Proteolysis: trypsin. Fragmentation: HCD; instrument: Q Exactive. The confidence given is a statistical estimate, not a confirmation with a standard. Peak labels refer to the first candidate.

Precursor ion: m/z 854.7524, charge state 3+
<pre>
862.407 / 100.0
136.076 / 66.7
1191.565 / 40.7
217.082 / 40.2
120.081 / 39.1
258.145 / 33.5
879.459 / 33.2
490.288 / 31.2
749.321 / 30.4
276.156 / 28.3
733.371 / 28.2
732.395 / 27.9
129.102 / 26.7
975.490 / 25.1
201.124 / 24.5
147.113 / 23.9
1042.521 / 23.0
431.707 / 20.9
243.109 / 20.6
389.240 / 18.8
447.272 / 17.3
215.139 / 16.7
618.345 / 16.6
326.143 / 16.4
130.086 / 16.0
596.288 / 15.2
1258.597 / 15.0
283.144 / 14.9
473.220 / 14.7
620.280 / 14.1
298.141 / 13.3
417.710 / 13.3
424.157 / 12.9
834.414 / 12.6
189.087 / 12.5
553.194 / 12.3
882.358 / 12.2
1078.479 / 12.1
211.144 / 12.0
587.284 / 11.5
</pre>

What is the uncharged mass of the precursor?
A neutral mass of 2561.235 Da follows from (m/z − 1.00728) × 3.

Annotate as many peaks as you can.
147.113: y1; 276.156: y2; 389.240: y3; 490.288: y4; 732.395: y6; 879.459: y7; 1042.521: y8; 1258.597: y10; 211.144: b2; 447.272: b4; 862.407: b8; 431.707: b8(2+); 975.490: b9; 1191.565: b11; 596.288: b11(2+); 129.102: y1-H2O; 130.086: y1-NH3; 258.145: y2-H2O; 587.284: b11-H2O(2+); 834.414: a8; 189.087: TD-CO internal; 201.124: LS internal; 215.139: IT internal; 217.082: TD internal; 243.109: NQ internal; 424.157: HGND internal; 620.280: PVHGND internal; 120.081: imm(F); 136.076: imm(Y)

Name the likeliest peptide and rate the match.
LPVHGNDEITDLSEYFNQTIEK, probability 99%

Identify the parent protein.
Methyl-accepting chemotaxis protein (TDE_0619, Q73Q25), residues 336 to 357.

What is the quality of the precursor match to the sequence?
m/z calculated: 854.7501. Resulting error: +2.7 ppm.